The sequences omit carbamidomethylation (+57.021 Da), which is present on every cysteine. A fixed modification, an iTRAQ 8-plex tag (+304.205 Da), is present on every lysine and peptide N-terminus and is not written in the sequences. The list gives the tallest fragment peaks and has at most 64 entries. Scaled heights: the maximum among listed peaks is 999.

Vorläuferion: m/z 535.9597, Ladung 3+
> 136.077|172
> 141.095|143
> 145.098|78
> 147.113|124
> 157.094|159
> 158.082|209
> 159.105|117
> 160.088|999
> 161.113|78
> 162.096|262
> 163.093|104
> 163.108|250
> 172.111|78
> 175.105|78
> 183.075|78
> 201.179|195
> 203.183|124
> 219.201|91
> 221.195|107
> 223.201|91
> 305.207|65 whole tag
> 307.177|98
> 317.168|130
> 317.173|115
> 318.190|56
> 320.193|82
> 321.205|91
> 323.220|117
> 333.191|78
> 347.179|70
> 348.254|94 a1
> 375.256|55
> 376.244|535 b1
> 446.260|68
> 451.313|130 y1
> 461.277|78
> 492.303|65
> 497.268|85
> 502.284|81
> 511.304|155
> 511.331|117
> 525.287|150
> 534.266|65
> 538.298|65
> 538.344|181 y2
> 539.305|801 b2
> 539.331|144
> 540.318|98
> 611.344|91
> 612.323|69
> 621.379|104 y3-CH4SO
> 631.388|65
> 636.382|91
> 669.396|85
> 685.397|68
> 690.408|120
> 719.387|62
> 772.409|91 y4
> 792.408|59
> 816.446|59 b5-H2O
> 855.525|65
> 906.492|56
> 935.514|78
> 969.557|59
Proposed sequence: AYPPTSM[Oxidation]SK - 0.99
Formula: C57[13C]14H116N16[15N]2O21S
Error: -7.5 ppm
Share of listed intensity explained: 24%
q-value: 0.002
Protein: NAD(P)H-hydrate epimerase (Naxe, Q8K4Z3)
Protein positions: 92-100
Protein's organism: Mus musculus
Residues the ladder does not order: P3-T5, S6-M7

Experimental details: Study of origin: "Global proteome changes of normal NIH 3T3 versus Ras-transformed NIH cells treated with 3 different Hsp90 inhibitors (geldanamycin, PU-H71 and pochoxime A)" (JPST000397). Organism: Mus musculus. Cell pellets after 24 h inhibitor or DMSO treatment; tryptic digestion, iTRAQ 8-plex labelling, peptide fractionation, LC-MS/MS on TripleTOF 5600, quantification with ProteinPilot. The sample: material: cultured fibroblast cells; time: 24 h treatment; medium: DMEM with 10% fetal bovine serum; mixed in run: normal NIH-3T3 and Ras-transformed NIH-3T3 cells treated with vehicle (DMSO), geldanamycin, PU-H71 or pochoxime A. Digestion enzyme: trypsin. Acquired on TripleTOF 5600.